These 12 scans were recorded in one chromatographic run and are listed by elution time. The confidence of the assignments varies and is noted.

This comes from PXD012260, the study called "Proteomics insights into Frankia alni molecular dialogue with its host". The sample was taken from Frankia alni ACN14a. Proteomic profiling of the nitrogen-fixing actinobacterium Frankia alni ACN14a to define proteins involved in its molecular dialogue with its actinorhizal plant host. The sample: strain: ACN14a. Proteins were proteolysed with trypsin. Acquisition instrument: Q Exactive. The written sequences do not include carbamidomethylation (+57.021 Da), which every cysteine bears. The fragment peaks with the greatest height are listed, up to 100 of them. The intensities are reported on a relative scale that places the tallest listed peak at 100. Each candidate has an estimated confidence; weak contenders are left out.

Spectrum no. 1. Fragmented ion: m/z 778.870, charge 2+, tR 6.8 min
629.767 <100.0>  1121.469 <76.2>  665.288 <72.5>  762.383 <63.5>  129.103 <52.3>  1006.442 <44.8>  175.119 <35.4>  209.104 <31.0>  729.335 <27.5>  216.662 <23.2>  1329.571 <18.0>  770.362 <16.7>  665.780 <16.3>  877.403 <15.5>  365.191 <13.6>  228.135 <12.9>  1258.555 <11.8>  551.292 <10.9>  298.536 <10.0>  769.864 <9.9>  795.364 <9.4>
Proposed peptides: none found

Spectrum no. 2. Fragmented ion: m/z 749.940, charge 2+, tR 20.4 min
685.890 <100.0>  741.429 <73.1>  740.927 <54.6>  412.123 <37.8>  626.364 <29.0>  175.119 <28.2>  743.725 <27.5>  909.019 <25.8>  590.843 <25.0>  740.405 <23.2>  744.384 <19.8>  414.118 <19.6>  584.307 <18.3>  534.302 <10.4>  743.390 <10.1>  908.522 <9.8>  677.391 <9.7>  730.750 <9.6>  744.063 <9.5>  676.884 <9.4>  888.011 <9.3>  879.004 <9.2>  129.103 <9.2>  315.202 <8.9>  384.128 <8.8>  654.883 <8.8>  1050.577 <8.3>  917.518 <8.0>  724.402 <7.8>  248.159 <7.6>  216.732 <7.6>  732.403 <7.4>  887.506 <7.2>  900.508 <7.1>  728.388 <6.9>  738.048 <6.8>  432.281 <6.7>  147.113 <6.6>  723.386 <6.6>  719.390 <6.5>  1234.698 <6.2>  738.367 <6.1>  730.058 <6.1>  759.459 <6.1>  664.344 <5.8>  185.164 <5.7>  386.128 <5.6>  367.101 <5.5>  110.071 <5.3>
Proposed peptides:
1) AIAGRRDEVVLATK (likely, 75%)
Annotation: [(147.113, "y(1)"), (248.159, "y(2)"), (432.281, "y(4)"), (759.459, "y(7)"), (534.302, "b(10)^2"), (590.843, "b(11)^2"), (626.364, "b(12)^2"), (676.884, "b(13)^2"), (129.103, "y(1)-H2O"), (723.386, "b(7)-NH3"), (1050.577, "b(10)-NH3"), (1234.698, "b(12)-NH3"), (740.927, "precursor-H2O^2"), (741.429, "precursor-NH3^2"), (677.391, "b(13)^2 isotope")]

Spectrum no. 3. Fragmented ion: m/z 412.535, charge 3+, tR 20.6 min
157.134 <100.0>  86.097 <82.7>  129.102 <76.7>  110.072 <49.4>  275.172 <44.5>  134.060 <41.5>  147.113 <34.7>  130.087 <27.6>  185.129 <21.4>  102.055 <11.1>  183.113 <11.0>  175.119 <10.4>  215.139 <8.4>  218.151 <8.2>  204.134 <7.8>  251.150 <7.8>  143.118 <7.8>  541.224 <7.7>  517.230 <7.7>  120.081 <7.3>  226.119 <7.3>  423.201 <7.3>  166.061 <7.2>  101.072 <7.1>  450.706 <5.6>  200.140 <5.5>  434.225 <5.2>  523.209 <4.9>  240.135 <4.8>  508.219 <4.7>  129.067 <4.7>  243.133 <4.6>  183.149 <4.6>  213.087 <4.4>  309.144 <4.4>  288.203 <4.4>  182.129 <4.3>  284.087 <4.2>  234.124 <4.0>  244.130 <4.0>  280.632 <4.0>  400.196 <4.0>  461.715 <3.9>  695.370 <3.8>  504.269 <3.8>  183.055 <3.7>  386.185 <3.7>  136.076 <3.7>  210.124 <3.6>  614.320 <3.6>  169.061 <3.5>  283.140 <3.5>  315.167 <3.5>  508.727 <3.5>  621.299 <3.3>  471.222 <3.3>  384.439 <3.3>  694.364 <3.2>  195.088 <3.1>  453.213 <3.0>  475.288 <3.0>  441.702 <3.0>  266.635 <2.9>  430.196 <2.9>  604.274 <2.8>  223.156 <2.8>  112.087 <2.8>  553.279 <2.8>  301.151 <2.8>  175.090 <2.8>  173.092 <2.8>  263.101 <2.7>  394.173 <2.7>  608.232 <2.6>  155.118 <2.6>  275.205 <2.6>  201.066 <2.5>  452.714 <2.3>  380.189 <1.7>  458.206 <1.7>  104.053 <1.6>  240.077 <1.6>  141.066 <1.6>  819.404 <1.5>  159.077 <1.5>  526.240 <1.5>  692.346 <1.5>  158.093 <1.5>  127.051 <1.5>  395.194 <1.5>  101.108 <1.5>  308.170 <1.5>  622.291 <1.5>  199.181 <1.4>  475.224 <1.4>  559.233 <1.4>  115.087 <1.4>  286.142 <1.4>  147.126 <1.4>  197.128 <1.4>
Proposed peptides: no reliable match

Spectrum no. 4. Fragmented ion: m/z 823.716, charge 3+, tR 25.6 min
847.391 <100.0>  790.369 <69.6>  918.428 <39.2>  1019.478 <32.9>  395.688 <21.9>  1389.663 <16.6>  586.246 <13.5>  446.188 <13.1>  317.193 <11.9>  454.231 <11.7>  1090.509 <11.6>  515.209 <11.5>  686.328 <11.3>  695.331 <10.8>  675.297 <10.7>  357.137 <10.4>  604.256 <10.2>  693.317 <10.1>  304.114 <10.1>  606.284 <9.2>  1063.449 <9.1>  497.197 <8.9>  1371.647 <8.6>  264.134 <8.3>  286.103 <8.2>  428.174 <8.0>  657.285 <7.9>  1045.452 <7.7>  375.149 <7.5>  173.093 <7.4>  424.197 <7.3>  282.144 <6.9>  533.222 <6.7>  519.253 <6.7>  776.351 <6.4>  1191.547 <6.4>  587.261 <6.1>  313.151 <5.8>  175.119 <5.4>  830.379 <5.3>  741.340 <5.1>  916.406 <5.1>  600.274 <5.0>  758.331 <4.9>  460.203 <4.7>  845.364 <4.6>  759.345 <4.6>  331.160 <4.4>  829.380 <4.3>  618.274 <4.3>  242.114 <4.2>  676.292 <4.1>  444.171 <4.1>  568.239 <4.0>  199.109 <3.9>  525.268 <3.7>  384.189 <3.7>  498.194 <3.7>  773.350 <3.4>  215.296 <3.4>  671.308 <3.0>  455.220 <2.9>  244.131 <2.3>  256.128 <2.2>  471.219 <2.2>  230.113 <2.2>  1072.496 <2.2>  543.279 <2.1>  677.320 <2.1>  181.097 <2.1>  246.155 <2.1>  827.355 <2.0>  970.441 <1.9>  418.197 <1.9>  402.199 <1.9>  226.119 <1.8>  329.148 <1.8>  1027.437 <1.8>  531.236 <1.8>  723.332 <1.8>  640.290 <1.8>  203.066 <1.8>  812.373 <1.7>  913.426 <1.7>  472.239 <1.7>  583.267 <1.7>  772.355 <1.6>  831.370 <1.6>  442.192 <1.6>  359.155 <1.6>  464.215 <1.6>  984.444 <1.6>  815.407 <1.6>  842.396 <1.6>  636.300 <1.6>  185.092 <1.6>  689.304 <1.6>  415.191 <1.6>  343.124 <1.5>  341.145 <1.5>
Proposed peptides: unassigned

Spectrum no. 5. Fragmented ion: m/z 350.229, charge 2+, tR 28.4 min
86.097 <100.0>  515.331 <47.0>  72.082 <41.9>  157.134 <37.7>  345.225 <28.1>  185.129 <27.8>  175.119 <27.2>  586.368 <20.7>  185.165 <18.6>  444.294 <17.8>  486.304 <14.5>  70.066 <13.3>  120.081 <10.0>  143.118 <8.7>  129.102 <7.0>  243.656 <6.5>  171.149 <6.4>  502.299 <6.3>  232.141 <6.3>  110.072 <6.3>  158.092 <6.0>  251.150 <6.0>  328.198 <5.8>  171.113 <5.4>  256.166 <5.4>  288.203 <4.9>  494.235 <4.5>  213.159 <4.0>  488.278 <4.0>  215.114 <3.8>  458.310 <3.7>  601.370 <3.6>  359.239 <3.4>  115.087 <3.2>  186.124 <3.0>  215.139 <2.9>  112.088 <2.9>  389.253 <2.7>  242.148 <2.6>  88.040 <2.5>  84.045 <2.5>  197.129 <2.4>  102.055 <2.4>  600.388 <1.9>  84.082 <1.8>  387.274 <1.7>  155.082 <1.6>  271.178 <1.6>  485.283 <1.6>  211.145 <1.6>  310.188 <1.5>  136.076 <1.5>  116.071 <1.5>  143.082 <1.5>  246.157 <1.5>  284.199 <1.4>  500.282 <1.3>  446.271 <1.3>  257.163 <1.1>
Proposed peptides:
1) LAAVLGR (likely, 70%)
2) LAAVVAR (unlikely, 20%)
More than one peptide fits the precursor and some of the fragments.
Annotation under the best match: [(175.119, "y(1)"), (232.141, "y(2)"), (345.225, "y(3)"), (444.294, "y(4)"), (515.331, "y(5)"), (586.368, "y(6)"), (185.129, "b(2)"), (256.166, "b(3)"), (158.092, "y(1)-NH3"), (215.114, "y(2)-NH3"), (328.198, "y(3)-NH3"), (157.134, "a(2)"), (115.087, "int(AA-CO)"), (143.082, "int(AA)"), (143.118, "int(AV-CO)"), (171.113, "int(AV)"), (185.165, "int(VL-CO)"), (213.159, "int(VL)"), (242.148, "int(AAV)"), (284.199, "int(AVL)"), (72.082, "immonium V"), (86.097, "immonium L/I"), (112.088, "immonium R-NH3")]

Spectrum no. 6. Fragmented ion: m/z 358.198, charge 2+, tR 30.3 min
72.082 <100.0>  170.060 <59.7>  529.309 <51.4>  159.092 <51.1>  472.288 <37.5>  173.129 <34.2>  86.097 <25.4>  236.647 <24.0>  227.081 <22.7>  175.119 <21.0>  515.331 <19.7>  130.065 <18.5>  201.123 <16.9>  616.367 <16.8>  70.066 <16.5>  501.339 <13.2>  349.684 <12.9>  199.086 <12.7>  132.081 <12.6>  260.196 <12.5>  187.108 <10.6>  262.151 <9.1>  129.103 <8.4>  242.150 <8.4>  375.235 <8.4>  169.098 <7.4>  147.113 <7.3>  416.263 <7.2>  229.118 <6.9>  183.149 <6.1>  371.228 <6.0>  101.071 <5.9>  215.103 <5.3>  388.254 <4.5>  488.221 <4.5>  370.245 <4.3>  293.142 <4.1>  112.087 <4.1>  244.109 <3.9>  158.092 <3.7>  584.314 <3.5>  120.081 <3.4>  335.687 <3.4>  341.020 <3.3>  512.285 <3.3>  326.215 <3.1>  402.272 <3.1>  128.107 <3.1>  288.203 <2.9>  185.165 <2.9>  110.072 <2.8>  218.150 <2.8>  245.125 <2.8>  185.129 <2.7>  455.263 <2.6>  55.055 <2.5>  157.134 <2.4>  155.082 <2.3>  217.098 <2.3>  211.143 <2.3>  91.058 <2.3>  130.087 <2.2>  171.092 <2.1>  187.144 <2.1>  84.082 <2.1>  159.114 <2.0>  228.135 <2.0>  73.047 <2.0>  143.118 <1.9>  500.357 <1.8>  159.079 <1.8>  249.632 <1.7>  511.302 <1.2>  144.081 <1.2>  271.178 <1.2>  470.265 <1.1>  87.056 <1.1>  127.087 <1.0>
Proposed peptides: unidentified

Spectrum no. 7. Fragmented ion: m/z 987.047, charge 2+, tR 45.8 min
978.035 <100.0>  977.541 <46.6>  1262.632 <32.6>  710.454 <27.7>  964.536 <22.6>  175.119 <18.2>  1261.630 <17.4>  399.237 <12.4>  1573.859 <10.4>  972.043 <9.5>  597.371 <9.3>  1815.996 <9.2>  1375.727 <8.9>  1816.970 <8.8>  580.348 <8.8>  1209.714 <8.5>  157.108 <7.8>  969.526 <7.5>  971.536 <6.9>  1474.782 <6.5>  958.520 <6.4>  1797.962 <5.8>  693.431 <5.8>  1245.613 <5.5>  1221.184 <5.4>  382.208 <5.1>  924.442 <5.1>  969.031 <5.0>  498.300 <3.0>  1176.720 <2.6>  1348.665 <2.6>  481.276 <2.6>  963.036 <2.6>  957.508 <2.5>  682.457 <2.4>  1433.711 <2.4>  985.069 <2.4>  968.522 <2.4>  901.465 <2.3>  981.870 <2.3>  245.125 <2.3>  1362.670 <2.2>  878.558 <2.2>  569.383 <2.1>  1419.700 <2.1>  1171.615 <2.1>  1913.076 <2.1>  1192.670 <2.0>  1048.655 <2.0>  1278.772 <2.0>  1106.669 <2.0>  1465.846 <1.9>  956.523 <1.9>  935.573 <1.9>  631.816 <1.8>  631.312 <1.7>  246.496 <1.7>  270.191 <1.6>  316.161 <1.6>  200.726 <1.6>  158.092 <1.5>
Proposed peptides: not identified
Some peaks fit a peptide that may have been co-isolated: RLEVVLPAGLGATSTSSASR, charge 2, m/z 986.54; its peaks: y(1) 175.119, b(2) 270.191, b(3) 399.237, b(4) 498.300, b(5) 597.371, b(6) 710.454, y(10) 924.442, b(9) 935.573, b(10) 1048.655, y(14) 1262.632, y(15) 1375.727, b(15) 1465.846, y(16) 1474.782, y(17) 1573.859, b(19) 1797.962

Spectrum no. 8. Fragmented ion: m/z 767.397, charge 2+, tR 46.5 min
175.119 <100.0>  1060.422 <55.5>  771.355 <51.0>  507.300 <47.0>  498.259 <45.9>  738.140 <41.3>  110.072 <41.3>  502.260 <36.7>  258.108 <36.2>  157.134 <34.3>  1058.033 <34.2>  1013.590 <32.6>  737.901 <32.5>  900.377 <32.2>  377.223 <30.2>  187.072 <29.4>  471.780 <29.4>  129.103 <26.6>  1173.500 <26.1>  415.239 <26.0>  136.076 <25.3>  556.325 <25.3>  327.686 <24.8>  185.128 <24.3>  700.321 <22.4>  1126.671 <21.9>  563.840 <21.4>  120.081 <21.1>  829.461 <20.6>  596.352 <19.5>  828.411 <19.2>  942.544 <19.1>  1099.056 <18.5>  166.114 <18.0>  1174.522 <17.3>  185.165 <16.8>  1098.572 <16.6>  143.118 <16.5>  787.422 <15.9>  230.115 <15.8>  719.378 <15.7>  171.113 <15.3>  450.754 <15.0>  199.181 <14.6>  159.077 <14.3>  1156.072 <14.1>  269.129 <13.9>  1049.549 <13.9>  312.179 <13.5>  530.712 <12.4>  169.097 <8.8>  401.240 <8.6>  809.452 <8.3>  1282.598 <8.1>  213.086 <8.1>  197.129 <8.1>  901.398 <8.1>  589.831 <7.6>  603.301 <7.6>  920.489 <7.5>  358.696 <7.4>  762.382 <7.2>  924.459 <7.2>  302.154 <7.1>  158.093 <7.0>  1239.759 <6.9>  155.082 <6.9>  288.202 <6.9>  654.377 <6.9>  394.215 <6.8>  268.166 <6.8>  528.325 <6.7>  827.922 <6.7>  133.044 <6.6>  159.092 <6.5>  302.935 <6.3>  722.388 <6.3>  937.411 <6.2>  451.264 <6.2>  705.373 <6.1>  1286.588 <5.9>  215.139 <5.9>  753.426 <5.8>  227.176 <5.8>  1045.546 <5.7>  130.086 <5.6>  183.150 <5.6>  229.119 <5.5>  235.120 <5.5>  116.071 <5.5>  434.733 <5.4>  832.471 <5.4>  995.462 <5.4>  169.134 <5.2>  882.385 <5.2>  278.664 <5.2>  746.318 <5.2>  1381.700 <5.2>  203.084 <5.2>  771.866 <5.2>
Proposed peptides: unidentified

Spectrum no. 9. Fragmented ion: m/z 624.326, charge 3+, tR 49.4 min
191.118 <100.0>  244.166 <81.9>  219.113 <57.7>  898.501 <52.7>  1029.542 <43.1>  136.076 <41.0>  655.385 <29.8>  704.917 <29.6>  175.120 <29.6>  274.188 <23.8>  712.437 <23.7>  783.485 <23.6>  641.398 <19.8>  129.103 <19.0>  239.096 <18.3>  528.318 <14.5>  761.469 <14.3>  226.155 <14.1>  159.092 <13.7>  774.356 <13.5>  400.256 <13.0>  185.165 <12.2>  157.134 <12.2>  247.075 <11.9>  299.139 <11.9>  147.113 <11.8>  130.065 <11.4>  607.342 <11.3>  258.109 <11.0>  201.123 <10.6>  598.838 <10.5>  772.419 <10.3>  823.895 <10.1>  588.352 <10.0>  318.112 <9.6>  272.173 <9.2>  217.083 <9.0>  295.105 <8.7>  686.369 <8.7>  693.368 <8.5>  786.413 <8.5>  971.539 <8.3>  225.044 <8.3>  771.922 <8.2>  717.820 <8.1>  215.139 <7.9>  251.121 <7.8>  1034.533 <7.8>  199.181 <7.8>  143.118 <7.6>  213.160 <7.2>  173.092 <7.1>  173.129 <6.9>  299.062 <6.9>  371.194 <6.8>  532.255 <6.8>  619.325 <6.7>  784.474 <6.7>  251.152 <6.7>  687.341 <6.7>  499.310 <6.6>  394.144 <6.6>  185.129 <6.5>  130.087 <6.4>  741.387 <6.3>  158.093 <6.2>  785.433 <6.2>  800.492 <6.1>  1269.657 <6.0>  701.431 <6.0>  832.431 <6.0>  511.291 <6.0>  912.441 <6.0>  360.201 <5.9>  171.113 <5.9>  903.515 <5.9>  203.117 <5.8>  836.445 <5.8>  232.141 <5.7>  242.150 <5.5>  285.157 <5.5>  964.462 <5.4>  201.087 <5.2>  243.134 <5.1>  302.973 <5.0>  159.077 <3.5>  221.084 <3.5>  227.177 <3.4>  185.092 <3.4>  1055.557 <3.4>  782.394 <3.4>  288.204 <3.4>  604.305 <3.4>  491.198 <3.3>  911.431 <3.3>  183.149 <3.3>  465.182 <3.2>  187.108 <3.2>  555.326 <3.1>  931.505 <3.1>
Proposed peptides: unassigned

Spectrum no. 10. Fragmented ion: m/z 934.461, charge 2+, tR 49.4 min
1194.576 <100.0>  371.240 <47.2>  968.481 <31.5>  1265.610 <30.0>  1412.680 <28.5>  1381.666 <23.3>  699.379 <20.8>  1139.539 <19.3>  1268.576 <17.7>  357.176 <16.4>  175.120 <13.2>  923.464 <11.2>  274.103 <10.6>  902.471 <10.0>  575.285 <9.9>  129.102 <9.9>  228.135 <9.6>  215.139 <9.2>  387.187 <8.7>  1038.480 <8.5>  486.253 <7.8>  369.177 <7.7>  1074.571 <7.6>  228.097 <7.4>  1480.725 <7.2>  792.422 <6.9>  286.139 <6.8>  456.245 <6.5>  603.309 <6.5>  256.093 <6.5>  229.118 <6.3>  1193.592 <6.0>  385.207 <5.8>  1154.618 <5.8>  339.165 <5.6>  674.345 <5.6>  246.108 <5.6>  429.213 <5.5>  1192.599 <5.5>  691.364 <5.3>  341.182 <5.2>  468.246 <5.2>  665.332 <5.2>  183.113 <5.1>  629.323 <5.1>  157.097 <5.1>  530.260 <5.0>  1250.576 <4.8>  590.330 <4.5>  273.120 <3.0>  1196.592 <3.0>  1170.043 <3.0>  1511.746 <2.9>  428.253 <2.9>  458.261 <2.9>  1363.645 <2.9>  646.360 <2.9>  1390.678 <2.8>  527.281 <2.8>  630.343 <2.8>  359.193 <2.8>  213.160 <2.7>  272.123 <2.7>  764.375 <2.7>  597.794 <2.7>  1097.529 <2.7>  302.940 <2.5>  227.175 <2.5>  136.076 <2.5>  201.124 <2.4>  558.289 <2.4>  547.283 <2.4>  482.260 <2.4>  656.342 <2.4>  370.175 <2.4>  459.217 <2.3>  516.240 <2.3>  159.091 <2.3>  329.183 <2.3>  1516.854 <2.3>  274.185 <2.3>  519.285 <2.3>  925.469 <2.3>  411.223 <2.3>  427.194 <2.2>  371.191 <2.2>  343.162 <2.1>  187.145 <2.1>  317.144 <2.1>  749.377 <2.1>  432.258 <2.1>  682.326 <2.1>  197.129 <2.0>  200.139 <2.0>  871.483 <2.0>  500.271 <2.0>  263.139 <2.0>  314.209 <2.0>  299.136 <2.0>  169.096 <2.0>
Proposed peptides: unassigned

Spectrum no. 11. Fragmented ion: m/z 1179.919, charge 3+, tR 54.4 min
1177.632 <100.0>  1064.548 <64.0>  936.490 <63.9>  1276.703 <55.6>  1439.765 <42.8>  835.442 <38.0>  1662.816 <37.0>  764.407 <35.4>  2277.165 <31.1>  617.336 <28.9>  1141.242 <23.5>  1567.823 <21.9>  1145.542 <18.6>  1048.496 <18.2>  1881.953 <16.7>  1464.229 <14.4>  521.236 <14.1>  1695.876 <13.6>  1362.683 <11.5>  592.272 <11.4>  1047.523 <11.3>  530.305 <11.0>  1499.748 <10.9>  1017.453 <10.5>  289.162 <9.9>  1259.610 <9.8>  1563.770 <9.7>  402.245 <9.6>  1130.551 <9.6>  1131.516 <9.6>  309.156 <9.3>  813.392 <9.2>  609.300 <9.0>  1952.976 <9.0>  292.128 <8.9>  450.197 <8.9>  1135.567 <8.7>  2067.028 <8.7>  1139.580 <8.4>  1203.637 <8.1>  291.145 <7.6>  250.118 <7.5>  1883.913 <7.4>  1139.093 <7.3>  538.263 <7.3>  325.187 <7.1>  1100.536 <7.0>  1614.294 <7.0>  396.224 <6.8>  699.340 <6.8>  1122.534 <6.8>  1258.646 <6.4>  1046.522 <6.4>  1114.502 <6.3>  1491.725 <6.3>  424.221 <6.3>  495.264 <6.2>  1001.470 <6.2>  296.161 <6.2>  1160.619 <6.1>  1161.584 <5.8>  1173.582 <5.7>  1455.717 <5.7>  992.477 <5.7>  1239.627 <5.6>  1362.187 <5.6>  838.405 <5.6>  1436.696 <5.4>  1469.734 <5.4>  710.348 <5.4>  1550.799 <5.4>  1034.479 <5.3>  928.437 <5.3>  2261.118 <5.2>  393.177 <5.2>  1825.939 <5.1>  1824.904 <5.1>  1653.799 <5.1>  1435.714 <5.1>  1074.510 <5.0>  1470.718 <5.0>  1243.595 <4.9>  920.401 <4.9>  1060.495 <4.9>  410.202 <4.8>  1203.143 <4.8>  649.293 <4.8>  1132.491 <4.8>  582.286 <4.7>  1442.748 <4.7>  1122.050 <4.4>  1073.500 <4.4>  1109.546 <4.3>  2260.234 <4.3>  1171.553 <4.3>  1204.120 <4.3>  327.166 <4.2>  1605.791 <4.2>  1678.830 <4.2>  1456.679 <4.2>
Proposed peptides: unassigned

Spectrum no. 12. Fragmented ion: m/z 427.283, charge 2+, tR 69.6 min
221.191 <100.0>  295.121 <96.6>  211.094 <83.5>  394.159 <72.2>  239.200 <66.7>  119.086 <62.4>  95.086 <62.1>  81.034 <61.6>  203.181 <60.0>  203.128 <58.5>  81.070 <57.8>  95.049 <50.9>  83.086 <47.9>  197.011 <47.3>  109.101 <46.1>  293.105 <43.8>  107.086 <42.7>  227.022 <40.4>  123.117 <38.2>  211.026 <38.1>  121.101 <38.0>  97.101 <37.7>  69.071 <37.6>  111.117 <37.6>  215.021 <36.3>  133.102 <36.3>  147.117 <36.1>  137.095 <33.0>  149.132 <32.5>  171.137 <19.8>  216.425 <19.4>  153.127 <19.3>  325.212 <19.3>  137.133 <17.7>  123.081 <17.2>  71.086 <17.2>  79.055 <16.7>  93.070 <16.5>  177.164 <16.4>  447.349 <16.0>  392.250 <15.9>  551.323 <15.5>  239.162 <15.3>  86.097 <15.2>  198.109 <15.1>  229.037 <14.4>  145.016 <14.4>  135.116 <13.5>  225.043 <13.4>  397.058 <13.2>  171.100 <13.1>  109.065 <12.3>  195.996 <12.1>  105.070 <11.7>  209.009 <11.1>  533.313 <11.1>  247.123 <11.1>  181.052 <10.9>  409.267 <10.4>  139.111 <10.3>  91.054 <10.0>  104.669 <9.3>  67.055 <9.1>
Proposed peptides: unidentified